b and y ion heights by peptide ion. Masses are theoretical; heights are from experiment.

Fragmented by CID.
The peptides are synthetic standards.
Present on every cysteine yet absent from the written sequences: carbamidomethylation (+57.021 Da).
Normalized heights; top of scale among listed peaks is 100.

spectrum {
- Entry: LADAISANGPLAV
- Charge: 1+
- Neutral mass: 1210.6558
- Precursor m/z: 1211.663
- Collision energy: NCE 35
peak 456.282 / 2 y_5
peak 484.277 / 1 b_5
peak 570.325 / 13 y_6
peak 641.362 / 3 y_7
peak 642.346 / 3 b_7
peak 728.394 / 17 y_8
peak 756.389 / 9 b_8
peak 813.410 / 14 b_9
peak 841.478 / 5 y_9
peak 910.463 / 7 b_10
peak 912.515 / 4 y_10
peak 1023.547 / 19 b_11
peak 1027.542 / 4 y_11
peak 1094.584 / 100 b_12
}

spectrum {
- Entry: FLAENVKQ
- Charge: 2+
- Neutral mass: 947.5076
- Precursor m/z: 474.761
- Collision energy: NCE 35
peak 147.076 / 5 y_1
peak 261.160 / 32 b_2
peak 275.171 / 8 y_2
peak 332.197 / 6 b_3
peak 344.685 / 2 y_6^2+
peak 374.240 / 2 y_3
peak 401.727 / 2 b_7^2+
peak 461.239 / 4 b_4
peak 488.283 / 7 y_4
peak 575.282 / 1 b_5
peak 617.325 / 13 y_5
peak 674.351 / 10 b_6
peak 688.362 / 100 y_6
peak 801.446 / 3 y_7
peak 802.446 / 11 b_7
}

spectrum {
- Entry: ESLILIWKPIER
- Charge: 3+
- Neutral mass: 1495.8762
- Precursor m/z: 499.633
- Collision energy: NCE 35
peak 257.653 / 3 y_4^2+
peak 321.700 / 4 y_5^2+
peak 414.740 / 21 y_6^2+
peak 471.282 / 44 y_7^2+
peak 514.298 / 20 y_4
peak 527.824 / 100 y_8^2+
peak 584.366 / 8 y_9^2+
peak 640.908 / 5 y_10^2+
}

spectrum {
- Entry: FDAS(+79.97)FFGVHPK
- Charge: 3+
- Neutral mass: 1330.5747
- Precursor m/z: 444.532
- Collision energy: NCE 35
peak 147.113 / 8 y_1
peak 191.116 / 9 y_3^2+
peak 240.650 / 5 y_4^2+
peak 244.166 / 31 y_2
peak 263.103 / 44 b_2
peak 269.161 / 21 y_5^2+
peak 334.140 / 5 b_3
peak 342.695 / 46 y_6^2+
peak 381.224 / 19 y_3
peak 416.229 / 83 y_7^2+
peak 480.293 / 15 y_4
peak 499.728 / 12 y_8^2+
peak 501.138 / 3 b_4
peak 535.247 / 31 y_9^2+
peak 537.314 / 100 y_5
peak 544.716 / 25 b_9^2+
peak 592.760 / 41 y_10^2+
peak 593.242 / 23 b_10^2+
peak 648.207 / 10 b_5
peak 684.383 / 6 y_6
peak 831.451 / 2 y_7
}

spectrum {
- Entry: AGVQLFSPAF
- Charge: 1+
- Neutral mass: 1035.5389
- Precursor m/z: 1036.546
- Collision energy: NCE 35
peak 334.176 / 7 y_3
peak 356.193 / 1 b_4
peak 421.208 / 9 y_4
peak 469.277 / 10 b_5
peak 568.277 / 4 y_5
peak 616.345 / 44 b_6
peak 681.361 / 8 y_6
peak 703.377 / 100 b_7
peak 800.430 / 6 b_8
peak 809.419 / 14 y_7
peak 871.467 / 54 b_9
peak 908.488 / 2 y_8
}

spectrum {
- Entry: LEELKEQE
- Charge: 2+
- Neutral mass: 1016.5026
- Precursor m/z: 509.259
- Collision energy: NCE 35
peak 148.060 / 2 y_1
peak 243.134 / 45 b_2
peak 276.119 / 1 y_2
peak 371.703 / 1 b_6^2+
peak 372.177 / 13 b_3
peak 388.195 / 1 y_6^2+
peak 405.162 / 3 y_3
peak 435.732 / 8 b_7^2+
peak 452.717 / 3 y_7^2+
peak 485.261 / 12 b_4
peak 533.257 / 18 y_4
peak 613.356 / 2 b_5
peak 646.341 / 23 y_5
peak 742.398 / 4 b_6
peak 775.383 / 100 y_6
peak 870.457 / 15 b_7
peak 904.426 / 7 y_7
}

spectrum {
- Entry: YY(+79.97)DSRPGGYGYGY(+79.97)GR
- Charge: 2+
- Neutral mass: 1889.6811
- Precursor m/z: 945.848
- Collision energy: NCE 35
peak 407.100 / 4 b_2
peak 475.170 / 2 y_3
peak 515.195 / 1 y_9^2+
peak 522.127 / 9 b_3
peak 532.192 / 5 y_4
peak 563.721 / 4 y_10^2+
peak 570.213 / 3 b_9^2+
peak 598.724 / 2 b_10^2+
peak 641.772 / 2 y_11^2+
peak 680.256 / 2 b_11^2+
peak 685.288 / 100 y_12^2+
peak 695.255 / 6 y_5
peak 742.801 / 6 y_13^2+
peak 752.276 / 12 y_6
peak 765.260 / 25 b_5
peak 830.281 / 12 b_13^2+
peak 858.792 / 6 b_14^2+
peak 862.313 / 3 b_6
peak 864.316 / 5 y_14^2+
peak 915.340 / 19 y_7
peak 919.335 / 4 b_7
peak 972.361 / 4 y_8
peak 976.356 / 2 b_8
peak 1029.383 / 5 y_9
peak 1126.435 / 29 y_10
peak 1139.419 / 5 b_9
peak 1196.441 / 3 b_10
peak 1282.536 / 1 y_11
peak 1359.504 / 3 b_11
peak 1369.568 / 5 y_12
peak 1416.526 / 1 b_12
peak 1716.577 / 1 b_14
}

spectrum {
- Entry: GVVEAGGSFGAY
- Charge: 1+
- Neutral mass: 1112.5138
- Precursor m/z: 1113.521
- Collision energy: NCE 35
peak 385.208 / 4 b_4
peak 456.245 / 4 b_5
peak 457.208 / 4 y_4
peak 513.267 / 11 b_6
peak 544.240 / 4 y_5
peak 570.288 / 11 b_7
peak 601.262 / 7 y_6
peak 657.320 / 17 b_8
peak 658.283 / 20 y_7
peak 729.320 / 33 y_8
peak 804.389 / 32 b_9
peak 858.363 / 19 y_9
peak 861.410 / 26 b_10
peak 932.447 / 100 b_11
peak 957.431 / 15 y_10
}